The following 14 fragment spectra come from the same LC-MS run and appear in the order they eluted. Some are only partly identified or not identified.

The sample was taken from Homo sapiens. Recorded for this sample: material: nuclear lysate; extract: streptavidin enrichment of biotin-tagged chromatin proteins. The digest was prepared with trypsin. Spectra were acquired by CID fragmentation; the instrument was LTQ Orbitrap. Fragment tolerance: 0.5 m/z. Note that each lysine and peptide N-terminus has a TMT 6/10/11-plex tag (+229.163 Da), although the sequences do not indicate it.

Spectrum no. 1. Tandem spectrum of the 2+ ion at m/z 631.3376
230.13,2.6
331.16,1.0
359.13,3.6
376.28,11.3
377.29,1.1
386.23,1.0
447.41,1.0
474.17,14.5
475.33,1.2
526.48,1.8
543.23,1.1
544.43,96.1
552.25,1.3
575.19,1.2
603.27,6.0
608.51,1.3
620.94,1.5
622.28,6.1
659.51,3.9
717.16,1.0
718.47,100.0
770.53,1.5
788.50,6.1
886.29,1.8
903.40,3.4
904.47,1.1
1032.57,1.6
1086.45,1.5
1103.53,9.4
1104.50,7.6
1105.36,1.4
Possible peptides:
1) EDEDPAK [99%]
Mods: only the fixed ones; Molecular formula: C48[13C]8H90N10[15N]2O20; Intensity explained: 86%; Protein: SWI/SNF complex subunit SMARCC1 (SMARCC1, Q92922); Residues: 422-428
Annotation: [(376.28, "y1"), (544.43, "y3"), (659.51, "y4"), (788.50, "y5"), (903.40, "y6"), (359.13, "b1"), (474.17, "b2"), (603.27, "b3"), (718.47, "b4"), (622.28, "p-H2O²⁺"), (377.29, "y1 13C"), (475.33, "b2 13C"), (904.47, "y6 13C")]

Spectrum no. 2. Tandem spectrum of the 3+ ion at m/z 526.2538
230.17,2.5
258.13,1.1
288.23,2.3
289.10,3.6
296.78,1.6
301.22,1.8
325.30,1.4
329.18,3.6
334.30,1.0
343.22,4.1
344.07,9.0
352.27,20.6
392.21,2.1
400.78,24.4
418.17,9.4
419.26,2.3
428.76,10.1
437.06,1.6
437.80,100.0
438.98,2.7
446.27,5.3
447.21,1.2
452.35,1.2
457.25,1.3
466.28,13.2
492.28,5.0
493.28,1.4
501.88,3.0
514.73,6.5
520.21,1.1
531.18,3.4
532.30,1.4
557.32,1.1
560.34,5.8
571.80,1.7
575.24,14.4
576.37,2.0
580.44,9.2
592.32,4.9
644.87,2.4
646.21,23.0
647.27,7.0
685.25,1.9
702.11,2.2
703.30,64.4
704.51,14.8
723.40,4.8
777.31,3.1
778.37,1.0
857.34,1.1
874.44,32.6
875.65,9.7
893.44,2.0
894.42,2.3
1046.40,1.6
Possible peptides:
1) SEEQPMDLENR [99%]
Mods: only the fixed ones; Molecular formula: C61[13C]4H106N17[15N]O25S; Intensity explained: 79%; Protein: Remodeling and spacing factor 1 (RSF1, Q96T23); Residues: 255-265
Annotation: [(289.10, "y2"), (418.17, "y3"), (531.18, "y4"), (646.21, "y5"), (777.31, "y6"), (874.44, "y7"), (437.80, "y7²⁺"), (501.88, "y8²⁺"), (446.27, "b2"), (575.24, "b3"), (703.30, "b4"), (352.27, "b4²⁺"), (400.78, "b5²⁺"), (466.28, "b6²⁺"), (1046.40, "b7"), (580.44, "b8²⁺"), (644.87, "b9²⁺"), (428.76, "y7-H2O²⁺"), (514.73, "b7-H2O²⁺"), (419.26, "y3 13C"), (447.21, "b2 13C"), (532.30, "y4 13C"), (576.37, "b3 13C"), (647.27, "y5 13C"), (778.37, "y6 13C")]

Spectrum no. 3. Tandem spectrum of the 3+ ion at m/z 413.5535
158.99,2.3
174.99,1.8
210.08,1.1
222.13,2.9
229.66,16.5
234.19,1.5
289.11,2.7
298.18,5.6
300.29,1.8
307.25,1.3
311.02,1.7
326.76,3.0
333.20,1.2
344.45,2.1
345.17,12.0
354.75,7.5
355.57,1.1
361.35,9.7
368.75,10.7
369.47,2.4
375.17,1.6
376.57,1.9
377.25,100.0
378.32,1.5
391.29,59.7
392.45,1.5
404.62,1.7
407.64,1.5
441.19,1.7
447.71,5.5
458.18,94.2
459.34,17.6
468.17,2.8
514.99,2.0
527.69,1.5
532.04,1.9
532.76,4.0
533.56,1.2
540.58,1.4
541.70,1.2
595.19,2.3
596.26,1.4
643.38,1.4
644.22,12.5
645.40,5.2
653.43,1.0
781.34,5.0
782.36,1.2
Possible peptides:
1) DIWHPGER [99%]
Mods: only the fixed ones; Molecular formula: C53[13C]4H84N15[15N]O15; Intensity explained: 53%; Protein: DNA excision repair protein ERCC-6-like 2 (ERCC6L2, Q5T890); Residues: 16-23
Annotation: [(229.66, "y4²⁺"), (595.19, "y5"), (298.18, "y5²⁺"), (447.71, "y7²⁺"), (345.17, "b1"), (644.22, "b3"), (468.17, "b6²⁺"), (532.76, "b7²⁺"), (289.11, "y5-H2O²⁺"), (391.29, "y6²⁺ or b4²⁺"), (458.18, "y4 or b2"), (158.99, "immonium W"), (645.40, "b3 13C")]

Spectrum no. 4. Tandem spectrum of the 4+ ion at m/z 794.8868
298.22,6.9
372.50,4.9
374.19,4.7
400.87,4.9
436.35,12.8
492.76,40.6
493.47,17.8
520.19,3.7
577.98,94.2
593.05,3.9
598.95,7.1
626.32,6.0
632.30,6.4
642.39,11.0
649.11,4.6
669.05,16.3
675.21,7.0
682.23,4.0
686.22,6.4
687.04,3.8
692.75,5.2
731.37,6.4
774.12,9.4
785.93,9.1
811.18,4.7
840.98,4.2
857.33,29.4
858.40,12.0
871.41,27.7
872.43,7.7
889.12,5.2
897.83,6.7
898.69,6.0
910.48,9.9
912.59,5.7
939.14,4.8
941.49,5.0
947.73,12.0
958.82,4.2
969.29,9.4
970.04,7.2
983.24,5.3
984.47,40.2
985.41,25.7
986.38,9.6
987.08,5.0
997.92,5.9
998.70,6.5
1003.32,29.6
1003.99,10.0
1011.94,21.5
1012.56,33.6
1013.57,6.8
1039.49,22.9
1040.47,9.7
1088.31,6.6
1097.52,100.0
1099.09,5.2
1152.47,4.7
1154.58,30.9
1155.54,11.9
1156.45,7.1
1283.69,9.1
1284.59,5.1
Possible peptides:
1) QEQAGQLPTGGGPSQEVEPAEGPEEAAAGR [90%]
Mods: only the fixed ones; Molecular formula: C129[13C]4H211N38[15N]O51; Intensity explained: 52%; Protein: Piezo-type mechanosensitive ion channel component 1 (PIEZO1, Q92508); Residues: 1471-1500
Annotation: [(374.19, "y4"), (857.33, "y9"), (986.38, "y10"), (1154.58, "y12"), (577.98, "y12²⁺"), (1283.69, "y13"), (642.39, "y13²⁺"), (912.59, "y18²⁺"), (997.92, "y21²⁺"), (871.41, "b6"), (436.35, "b6²⁺"), (984.47, "b7"), (492.76, "b7²⁺"), (897.83, "b16²⁺"), (947.73, "b17²⁺"), (1011.94, "b18²⁺"), (969.29, "y20²⁺ or y10-NH3"), (1039.49, "y22-H2O²⁺ or y11-H2O"), (858.40, "y9 13C"), (872.43, "b6 13C"), (985.41, "b7 13C"), (1155.54, "y12 13C"), (1284.59, "y13 13C")]

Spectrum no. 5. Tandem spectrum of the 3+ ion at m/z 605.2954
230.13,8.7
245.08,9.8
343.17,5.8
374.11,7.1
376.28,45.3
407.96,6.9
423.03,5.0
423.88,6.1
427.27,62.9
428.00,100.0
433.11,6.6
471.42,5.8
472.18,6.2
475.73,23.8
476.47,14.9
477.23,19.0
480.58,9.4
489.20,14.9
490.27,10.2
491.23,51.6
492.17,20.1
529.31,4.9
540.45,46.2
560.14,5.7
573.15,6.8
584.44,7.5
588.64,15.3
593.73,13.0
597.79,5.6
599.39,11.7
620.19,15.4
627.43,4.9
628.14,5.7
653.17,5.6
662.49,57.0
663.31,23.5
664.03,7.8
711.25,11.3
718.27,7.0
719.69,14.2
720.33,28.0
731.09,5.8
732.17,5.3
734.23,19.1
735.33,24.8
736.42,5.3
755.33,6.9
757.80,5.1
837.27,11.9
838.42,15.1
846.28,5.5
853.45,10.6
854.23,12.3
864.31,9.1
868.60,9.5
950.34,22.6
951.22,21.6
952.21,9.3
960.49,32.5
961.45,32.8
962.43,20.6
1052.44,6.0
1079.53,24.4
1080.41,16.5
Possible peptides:
1) ESEFDIEDEDK [99%]
Mods: only the fixed ones; Molecular formula: C72[13C]8H122N14[15N]2O31; Intensity explained: 39%; Protein: Retinoblastoma-binding protein 5 (RBBP5, Q15291); Residues: 349-359
Annotation: [(376.28, "y1"), (491.23, "y2"), (735.33, "y4"), (864.31, "y5"), (489.20, "y6²⁺"), (837.27, "b5"), (950.34, "b6"), (475.73, "b6²⁺"), (1079.53, "b7"), (540.45, "b7²⁺"), (597.79, "b8²⁺"), (662.49, "b9²⁺"), (718.27, "y4-NH3"), (620.19, "y3 or y8²⁺"), (599.39, "p-H2O³⁺"), (492.17, "y2 13C"), (736.42, "y4 13C"), (1080.41, "b7 13C")]

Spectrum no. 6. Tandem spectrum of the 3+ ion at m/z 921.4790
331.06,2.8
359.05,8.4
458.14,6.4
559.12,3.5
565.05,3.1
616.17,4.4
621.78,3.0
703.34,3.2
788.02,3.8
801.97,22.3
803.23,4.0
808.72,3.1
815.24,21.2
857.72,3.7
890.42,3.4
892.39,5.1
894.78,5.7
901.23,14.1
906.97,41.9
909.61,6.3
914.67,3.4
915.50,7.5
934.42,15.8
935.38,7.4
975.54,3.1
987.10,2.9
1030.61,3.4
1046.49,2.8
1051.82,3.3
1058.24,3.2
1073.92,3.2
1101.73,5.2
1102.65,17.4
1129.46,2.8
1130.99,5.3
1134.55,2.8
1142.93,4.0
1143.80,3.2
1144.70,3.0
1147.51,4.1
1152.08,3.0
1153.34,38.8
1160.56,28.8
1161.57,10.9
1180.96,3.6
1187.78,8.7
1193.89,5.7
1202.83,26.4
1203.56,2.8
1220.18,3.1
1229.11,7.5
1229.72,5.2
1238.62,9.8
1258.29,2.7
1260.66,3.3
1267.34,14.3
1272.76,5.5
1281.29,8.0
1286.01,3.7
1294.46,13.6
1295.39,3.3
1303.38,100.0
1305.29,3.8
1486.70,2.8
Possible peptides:
1) EVTGSSQQTLWRPEGTQSTATLR [99%]
Mods: only the fixed ones; Molecular formula: C114[13C]4H193N34[15N]O41; Intensity explained: 45%; Protein: Transmembrane channel-like protein 6 (TMC6, Q7Z403); Residues: 58-80
Annotation: [(934.42, "y9"), (1160.56, "y11"), (987.10, "y17²⁺"), (1030.61, "y18²⁺"), (1073.92, "y19²⁺"), (1102.65, "y20²⁺"), (1153.34, "y21²⁺"), (1202.83, "y22²⁺"), (359.05, "b1"), (458.14, "b2"), (559.12, "b3"), (616.17, "b4"), (703.34, "b5"), (1046.49, "b8"), (1147.51, "b9"), (1260.66, "b10"), (801.97, "b12²⁺"), (1058.24, "b17²⁺"), (1101.73, "b18²⁺"), (1152.08, "b19²⁺"), (1187.78, "b20²⁺"), (1294.46, "b22²⁺"), (901.23, "b7-NH3"), (1129.46, "b9-H2O"), (331.06, "a1"), (935.38, "y9 13C"), (1161.57, "y11 13C")]

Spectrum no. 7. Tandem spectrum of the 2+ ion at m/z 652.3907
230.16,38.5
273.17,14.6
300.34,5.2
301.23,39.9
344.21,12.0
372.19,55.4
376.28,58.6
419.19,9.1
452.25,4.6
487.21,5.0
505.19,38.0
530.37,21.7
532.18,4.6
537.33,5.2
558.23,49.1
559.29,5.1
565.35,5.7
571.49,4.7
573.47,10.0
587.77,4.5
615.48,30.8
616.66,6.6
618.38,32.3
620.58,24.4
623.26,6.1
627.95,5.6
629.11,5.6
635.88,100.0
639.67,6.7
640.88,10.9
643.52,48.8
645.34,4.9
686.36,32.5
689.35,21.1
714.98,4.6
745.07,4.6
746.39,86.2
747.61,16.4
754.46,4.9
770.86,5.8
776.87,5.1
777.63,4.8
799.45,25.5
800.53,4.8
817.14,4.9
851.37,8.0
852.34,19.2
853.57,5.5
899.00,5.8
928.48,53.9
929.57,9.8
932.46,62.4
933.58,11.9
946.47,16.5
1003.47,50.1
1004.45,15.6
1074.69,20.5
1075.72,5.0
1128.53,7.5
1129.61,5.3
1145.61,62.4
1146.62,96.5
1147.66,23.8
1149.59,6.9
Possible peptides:
1) AAWGALEK [99%]
Mods: only the fixed ones; Molecular formula: C55[13C]8H100N12[15N]2O15; Intensity explained: 55%; Protein: Tyrosyl-DNA phosphodiesterase 1 (TDP1, Q9NUW8); Residues: 520-527
Annotation: [(376.28, "y1"), (505.19, "y2"), (618.38, "y3"), (689.35, "y4"), (746.39, "y5"), (932.46, "y6"), (1003.47, "y7"), (301.23, "b1"), (372.19, "b2"), (558.23, "b3"), (686.36, "b5"), (799.45, "b6"), (928.48, "b7"), (487.21, "y2-H2O"), (273.17, "a1"), (344.21, "a2"), (530.37, "a3"), (643.52, "p-H2O²⁺"), (559.29, "b3 13C"), (800.53, "b6 13C"), (929.57, "b7 13C"), (933.58, "y6 13C"), (1004.45, "y7 13C")]

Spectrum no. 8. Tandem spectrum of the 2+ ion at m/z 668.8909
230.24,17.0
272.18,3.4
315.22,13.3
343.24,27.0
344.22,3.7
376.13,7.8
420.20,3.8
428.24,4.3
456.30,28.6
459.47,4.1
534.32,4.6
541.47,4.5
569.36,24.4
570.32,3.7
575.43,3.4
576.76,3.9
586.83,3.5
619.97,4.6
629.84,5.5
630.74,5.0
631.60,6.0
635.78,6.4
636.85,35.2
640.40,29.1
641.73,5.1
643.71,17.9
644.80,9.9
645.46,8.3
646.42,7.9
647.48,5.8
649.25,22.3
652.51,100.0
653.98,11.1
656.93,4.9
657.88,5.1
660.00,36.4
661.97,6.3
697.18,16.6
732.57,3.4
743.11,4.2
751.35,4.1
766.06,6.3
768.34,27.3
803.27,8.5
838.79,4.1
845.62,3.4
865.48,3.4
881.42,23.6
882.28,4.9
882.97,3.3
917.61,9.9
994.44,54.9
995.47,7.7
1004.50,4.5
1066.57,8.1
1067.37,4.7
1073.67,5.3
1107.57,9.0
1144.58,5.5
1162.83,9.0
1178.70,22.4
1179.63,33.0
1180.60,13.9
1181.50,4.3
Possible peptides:
1) LLLAYNSSAR [99%]
Mods: only the fixed ones; Molecular formula: C57[13C]4H102N15[15N]O17; Intensity explained: 43%; Protein: Integrator complex subunit 4 (INTS4, Q96HW7); Residues: 913-922
Annotation: [(420.20, "y4"), (534.32, "y5"), (697.18, "y6"), (768.34, "y7"), (881.42, "y8"), (994.44, "y9"), (343.24, "b1"), (456.30, "b2"), (569.36, "b3"), (640.40, "b4"), (917.61, "b6"), (1004.50, "b7"), (751.35, "y7-NH3"), (1073.67, "b8-H2O"), (1144.58, "b9-H2O"), (315.22, "a1"), (428.24, "a2"), (541.47, "a3"), (660.00, "p-H2O²⁺"), (570.32, "b3 13C"), (882.28, "y8 13C"), (995.47, "y9 13C")]

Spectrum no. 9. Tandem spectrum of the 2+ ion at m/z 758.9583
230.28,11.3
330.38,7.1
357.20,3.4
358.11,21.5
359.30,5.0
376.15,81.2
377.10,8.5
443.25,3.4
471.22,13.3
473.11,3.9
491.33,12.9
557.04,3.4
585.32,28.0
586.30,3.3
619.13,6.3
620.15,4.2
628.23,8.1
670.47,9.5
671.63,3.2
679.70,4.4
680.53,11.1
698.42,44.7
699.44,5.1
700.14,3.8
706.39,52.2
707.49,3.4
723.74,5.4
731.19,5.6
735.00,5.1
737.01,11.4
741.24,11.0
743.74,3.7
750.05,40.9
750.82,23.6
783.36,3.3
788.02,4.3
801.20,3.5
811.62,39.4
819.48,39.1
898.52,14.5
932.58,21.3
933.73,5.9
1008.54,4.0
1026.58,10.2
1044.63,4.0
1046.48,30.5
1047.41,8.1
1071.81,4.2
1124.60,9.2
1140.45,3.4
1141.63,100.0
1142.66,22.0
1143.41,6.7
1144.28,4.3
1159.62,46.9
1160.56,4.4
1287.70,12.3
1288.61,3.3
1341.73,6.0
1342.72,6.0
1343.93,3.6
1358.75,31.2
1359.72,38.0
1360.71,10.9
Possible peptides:
1) QLNLLSQDK [99%]
Mods: only the fixed ones; Molecular formula: C61[13C]8H119N15[15N]2O20; Intensity explained: 69%; Protein: Eukaryotic translation initiation factor 2-alpha kinase 1 (EIF2AK1, Q9BQI3); Residues: 610-618
Annotation: [(376.15, "y1"), (491.33, "y2"), (706.39, "y4"), (819.48, "y5"), (932.58, "y6"), (1046.48, "y7"), (1159.62, "y8"), (358.11, "b1"), (471.22, "b2"), (585.32, "b3"), (698.42, "b4"), (811.62, "b5"), (898.52, "b6"), (1026.58, "b7"), (1141.63, "b8"), (680.53, "b4-H2O"), (1008.54, "b7-H2O"), (1124.60, "b8-NH3"), (443.25, "a2"), (670.47, "a4"), (750.05, "p-H2O²⁺"), (377.10, "y1 13C"), (586.30, "b3 13C"), (699.44, "b4 13C"), (707.49, "y4 13C"), (933.73, "y6 13C"), (1047.41, "y7 13C"), (1160.56, "y8 13C")]

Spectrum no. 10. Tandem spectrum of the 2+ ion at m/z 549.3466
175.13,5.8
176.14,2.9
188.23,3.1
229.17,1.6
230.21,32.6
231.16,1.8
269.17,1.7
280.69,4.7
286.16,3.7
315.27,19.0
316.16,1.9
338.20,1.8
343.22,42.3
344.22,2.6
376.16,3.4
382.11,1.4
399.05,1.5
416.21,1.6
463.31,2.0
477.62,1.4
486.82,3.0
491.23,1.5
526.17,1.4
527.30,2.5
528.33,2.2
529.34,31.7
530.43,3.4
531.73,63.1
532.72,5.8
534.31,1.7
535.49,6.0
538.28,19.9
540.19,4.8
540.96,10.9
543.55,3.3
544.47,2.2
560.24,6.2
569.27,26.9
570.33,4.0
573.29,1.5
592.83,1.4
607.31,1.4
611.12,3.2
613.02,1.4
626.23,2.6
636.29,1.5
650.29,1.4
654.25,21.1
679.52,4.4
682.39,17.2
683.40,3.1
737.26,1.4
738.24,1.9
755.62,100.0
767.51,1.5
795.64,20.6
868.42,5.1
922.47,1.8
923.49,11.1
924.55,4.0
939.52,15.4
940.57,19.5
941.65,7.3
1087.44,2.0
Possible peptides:
1) LEPLLQR [80%]
2) LEPILQR [15%]
Mass alone cannot separate the I and L versions.
Annotation for the leading candidate: [(175.13, "y1"), (416.21, "y3"), (529.34, "y4"), (626.23, "y5"), (755.62, "y6"), (343.22, "b1"), (569.27, "b3"), (682.39, "b4"), (795.64, "b5"), (923.49, "b6"), (286.16, "y2-NH3"), (315.27, "a1"), (530.43, "y4 13C"), (570.33, "b3 13C"), (683.40, "b4 13C"), (924.55, "b6 13C")]

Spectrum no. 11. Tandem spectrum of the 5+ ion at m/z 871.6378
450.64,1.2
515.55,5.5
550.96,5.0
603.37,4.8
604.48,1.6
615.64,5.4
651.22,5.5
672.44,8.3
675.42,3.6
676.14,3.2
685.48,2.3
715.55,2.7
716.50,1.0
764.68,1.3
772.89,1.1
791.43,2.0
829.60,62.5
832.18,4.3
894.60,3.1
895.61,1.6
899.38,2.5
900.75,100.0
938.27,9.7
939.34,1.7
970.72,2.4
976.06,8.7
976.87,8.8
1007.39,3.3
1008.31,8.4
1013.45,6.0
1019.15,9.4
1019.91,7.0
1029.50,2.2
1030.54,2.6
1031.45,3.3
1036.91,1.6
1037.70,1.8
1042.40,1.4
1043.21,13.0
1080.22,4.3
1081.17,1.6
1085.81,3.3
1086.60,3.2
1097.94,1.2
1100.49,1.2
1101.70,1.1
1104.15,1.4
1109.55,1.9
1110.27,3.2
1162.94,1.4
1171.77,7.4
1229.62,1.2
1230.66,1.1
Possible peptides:
1) LLFPEAEAEAENLPDDKPQQPTRPQEQSTGDTMGR [90%]
Mods: only the fixed ones; Molecular formula: C180[13C]8H299N49[15N]2O65S; Intensity explained: 59%; Protein: Outer kinetochore KNL1 complex subunit ZWINT (ZWINT, O95229); Residues: 223-257
Annotation: [(938.27, "y23³⁺"), (976.06, "y24³⁺"), (1019.15, "y25³⁺"), (603.37, "b3"), (829.60, "b5"), (900.75, "b6"), (1029.50, "b7"), (672.44, "y18³⁺ or a4"), (604.48, "b3 13C")]

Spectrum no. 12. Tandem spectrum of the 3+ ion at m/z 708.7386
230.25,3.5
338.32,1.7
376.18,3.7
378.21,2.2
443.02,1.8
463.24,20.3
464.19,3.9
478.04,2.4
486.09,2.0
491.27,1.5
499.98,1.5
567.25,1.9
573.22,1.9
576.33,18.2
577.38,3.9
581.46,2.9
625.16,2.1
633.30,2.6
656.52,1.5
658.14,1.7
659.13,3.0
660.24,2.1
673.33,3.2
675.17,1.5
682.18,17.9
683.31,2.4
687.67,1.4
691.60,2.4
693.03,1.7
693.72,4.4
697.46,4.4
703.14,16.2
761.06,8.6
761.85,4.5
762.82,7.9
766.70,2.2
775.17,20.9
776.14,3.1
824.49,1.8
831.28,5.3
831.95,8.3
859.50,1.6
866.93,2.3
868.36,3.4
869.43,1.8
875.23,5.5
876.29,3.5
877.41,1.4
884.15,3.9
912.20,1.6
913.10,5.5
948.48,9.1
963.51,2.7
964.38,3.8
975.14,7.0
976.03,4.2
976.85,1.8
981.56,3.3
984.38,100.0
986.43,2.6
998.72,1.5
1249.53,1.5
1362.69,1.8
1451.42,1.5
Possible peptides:
1) AMSRPILYSNWLSK [99%]
Mods: only the fixed ones; Molecular formula: C92[13C]8H160N22[15N]2O24S; Intensity explained: 30%; Protein: Cytoplasmic dynein 1 heavy chain 1 (DYNC1H1, Q14204); Residues: 2866-2879
Annotation: [(376.18, "y1"), (463.24, "y2"), (576.33, "y3"), (963.51, "y6"), (581.46, "b8²⁺"), (1362.69, "b10"), (682.18, "b10²⁺"), (775.17, "b11²⁺"), (831.95, "b12²⁺"), (868.36, "b6-NH3"), (981.56, "b7-NH3"), (464.19, "y2 13C"), (577.38, "y3 13C"), (869.43, "b6-NH3 13C")]

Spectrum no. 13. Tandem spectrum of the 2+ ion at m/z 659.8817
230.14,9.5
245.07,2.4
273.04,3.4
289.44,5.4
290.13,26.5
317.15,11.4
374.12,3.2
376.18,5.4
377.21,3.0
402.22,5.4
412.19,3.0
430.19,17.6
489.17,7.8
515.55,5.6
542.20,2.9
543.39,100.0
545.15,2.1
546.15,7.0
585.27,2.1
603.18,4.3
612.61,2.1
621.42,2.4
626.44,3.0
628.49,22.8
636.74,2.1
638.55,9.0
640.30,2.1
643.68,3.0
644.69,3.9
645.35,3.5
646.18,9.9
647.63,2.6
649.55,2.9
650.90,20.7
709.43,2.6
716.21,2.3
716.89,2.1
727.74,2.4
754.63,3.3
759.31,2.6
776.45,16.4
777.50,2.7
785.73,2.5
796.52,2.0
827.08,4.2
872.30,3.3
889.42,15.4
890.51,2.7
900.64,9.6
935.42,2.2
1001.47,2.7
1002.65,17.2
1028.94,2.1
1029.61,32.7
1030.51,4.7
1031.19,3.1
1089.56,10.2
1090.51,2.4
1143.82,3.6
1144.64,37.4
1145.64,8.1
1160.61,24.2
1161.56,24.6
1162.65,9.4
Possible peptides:
1) SLLLPFEDR [98%]
Mods: only the fixed ones; Molecular formula: C58[13C]4H100N13[15N]O17; Intensity explained: 65%; Protein: Bromodomain and PHD finger-containing protein 3 (BRPF3, Q9ULD4); Residues: 1063-1071
Annotation: [(290.13, "y2"), (776.45, "y6"), (889.42, "y7"), (1002.65, "y8"), (317.15, "b1"), (430.19, "b2"), (543.39, "b3"), (900.64, "b6"), (1029.61, "b7"), (1144.64, "b8"), (273.04, "y2-NH3"), (645.35, "y5-H2O"), (646.18, "y5-NH3"), (759.31, "y6-NH3"), (412.19, "b2-H2O"), (638.55, "b4-H2O"), (628.49, "a4"), (650.90, "p-H2O²⁺"), (777.50, "y6 13C"), (890.51, "y7 13C"), (1030.51, "b7 13C"), (1145.64, "b8 13C")]

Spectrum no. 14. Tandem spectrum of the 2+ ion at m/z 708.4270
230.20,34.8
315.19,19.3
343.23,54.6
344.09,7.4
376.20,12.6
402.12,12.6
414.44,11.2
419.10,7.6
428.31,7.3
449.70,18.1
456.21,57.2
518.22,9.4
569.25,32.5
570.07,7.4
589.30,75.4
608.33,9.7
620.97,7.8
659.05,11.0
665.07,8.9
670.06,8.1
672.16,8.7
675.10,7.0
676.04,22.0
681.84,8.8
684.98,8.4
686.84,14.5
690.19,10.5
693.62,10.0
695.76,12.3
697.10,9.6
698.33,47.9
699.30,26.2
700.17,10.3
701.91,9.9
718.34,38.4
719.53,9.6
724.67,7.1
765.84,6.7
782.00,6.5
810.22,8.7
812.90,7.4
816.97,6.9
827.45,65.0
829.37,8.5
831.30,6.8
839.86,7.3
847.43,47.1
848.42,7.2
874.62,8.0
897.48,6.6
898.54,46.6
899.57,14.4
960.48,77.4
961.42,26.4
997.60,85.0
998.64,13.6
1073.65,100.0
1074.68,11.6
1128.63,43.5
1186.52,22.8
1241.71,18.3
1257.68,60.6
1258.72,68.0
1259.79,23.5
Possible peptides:
1) LLLEEAVMLR [99%]
Mods: only the fixed ones; Molecular formula: C61[13C]4H115N14[15N]O17S; Intensity explained: 64%; Protein: SWI/SNF-related matrix-associated actin-dependent regulator of chromatin subfamily A-like protein 1 (SMARCAL1, Q9NZC9); Residues: 635-644
Annotation: [(419.10, "y3"), (518.22, "y4"), (589.30, "y5"), (718.34, "y6"), (847.43, "y7"), (960.48, "y8"), (1073.65, "y9"), (343.23, "b1"), (456.21, "b2"), (569.25, "b3"), (698.33, "b4"), (827.45, "b5"), (898.54, "b6"), (997.60, "b7"), (1128.63, "b8"), (1241.71, "b9"), (402.12, "y3-NH3"), (829.37, "y7-H2O"), (315.19, "a1"), (428.31, "a2"), (570.07, "b3 13C"), (719.53, "y6 13C"), (848.42, "y7 13C"), (899.57, "b6 13C"), (961.42, "y8 13C"), (998.64, "b7 13C"), (1074.68, "y9 13C")]